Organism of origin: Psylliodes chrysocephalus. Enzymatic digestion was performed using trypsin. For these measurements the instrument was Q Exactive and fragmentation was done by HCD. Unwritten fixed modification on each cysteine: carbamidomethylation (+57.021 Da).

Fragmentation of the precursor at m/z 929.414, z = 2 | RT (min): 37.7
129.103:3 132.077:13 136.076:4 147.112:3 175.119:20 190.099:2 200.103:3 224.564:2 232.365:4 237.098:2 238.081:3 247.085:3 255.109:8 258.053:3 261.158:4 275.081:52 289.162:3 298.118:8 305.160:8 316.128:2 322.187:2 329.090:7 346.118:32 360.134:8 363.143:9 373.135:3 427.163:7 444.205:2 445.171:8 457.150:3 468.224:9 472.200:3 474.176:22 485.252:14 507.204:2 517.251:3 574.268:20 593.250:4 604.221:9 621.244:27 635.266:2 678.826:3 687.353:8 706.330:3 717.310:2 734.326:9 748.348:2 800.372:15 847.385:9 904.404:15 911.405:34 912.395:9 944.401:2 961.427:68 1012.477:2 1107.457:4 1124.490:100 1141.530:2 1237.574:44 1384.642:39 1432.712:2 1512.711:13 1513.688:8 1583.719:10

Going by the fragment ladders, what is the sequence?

Charge 2+ and m/z 929.414 put the neutral mass of the precursor at 1856.813 Da.

The y series is read from the C-terminus and starts from water plus a proton (19.018):
y1 175.119: +156.101 = R
y2 289.162: +114.043 = N
y4 517.251: +228.089 = perhaps M + P, or N + N (order unknown)
y5 574.268: +57.017 = G
y6 687.353: +113.085 = L/I
y7 847.385: +160.032 = C(+57.02)
y8 904.404: +57.019 = G
y9 961.427: +57.023 = G
y10 1124.490: +163.063 = Y
y11 1237.574: +113.084 = L/I
y12 1384.642: +147.068 = F
y13 1512.711: +128.069 = Q
Final y -> MH+: 345.11 = an open gap

We read the b series from the N-terminus, starting from a proton (1.007):
b2 275.081: +274.074 = perhaps C(+57.02) + N (order unknown)
b3 346.118: +71.037 = A
b4 474.176: +128.058 = Q
b5 621.244: +147.068 = F
b6 734.326: +113.082 = L/I

These steps get as far as [274.074]AQFLYGGCLG[228.089]NR, leaving the gaps open. L = Leu or Ile.

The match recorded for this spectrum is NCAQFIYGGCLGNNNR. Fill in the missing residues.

274.074: NC[+57.0215], 274.074 by calculation
228.089: NN, 228.086 by calculation
Its calculated mass is 1856.805 Da, and the precursor gives 1856.813.

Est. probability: 99%
Fragment matches: 136.076 imm(Y), 175.119 y1, 200.103 AQ internal, 247.085 a2, 258.053 b2-NH3, 261.158 FI internal, 275.081 b2, 289.162 y2, 329.090 b3-NH3, 346.118 b3, 360.134 CAQ internal, 457.150 b4-NH3, 474.176 b4, 507.204 CAQF internal, 517.251 y4, 574.268 y5, 593.250 a5, 604.221 b5-NH3, 621.244 b5, 687.353 y6, 706.330 a6, 734.326 b6, 748.348 y13-NH3++, 847.385 y7, 904.404 y8, 944.401 y9-NH3, 961.427 y9, 1107.457 y10-NH3, 1124.490 y10, 1237.574 y11, 1384.642 y12, 1512.711 y13